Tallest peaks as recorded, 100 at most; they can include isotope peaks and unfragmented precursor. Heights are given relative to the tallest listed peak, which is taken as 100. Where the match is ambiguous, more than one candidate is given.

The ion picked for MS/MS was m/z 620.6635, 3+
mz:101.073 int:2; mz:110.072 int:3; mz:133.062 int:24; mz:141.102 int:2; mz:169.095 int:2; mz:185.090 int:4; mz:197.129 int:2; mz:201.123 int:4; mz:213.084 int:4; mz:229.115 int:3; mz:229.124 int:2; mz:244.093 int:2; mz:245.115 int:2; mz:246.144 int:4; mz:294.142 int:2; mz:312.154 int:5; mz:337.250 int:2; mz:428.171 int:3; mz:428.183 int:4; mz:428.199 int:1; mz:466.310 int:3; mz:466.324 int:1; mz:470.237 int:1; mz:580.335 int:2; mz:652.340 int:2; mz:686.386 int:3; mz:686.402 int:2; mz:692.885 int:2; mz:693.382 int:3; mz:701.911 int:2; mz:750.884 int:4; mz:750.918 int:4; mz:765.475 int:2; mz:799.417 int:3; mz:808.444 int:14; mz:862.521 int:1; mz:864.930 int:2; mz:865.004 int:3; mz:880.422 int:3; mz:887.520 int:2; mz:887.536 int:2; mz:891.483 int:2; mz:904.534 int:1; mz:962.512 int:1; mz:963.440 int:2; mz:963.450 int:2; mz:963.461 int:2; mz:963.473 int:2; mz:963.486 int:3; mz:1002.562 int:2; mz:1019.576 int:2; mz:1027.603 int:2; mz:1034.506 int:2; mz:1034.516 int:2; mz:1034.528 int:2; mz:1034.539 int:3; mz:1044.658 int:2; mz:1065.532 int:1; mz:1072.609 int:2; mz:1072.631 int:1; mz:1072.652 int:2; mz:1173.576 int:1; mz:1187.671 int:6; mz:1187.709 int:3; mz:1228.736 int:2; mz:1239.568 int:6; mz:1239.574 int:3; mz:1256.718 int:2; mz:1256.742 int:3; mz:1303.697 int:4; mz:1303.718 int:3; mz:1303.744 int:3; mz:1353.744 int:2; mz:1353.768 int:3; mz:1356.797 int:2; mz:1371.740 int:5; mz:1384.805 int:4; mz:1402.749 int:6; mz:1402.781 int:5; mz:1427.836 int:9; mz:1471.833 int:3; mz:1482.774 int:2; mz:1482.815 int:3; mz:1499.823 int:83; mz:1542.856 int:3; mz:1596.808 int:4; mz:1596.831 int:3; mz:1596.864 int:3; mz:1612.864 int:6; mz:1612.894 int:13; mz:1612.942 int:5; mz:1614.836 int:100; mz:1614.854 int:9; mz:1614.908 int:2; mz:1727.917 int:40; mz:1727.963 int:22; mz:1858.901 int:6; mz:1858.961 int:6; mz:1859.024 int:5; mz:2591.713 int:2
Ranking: {"DPVLRAPGGRPAPSQDLN": 0.90}
Modifications: none; Elemental formula: C79H130N26O26; Bonds covered: 8 of 17; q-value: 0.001; Protein: Solute carrier family 38 member 10 (SLC38A10, Q9HBR0); Species: Homo sapiens; Measured neutral mass: 1858.969 Da
Peak assignments: 1614.836 b(16), 1499.823 b(15), 1727.917 b(17), 133.062 y(1), 1187.671 b(12), 1371.740 b(14), 312.154 b(3), 213.084 b(2), 246.144 y(2), 185.090 a(2), 799.417 b(16)-NH3++, 686.386 b(14)++, 1596.831 b(16)-H2O, 229.115 y(2)-NH3, 1482.774 b(15)-NH3, 1353.744 b(14)-H2O, 197.129 int PV, 1019.576 b(10), 244.093 int QD, 1002.562 b(10)-NH3, 294.142 b(3)-H2O

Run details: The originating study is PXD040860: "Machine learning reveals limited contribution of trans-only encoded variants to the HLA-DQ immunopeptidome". The material is from Homo sapiens. Digestion protocol: none (no protease). Instrument used: TripleTOF 5600.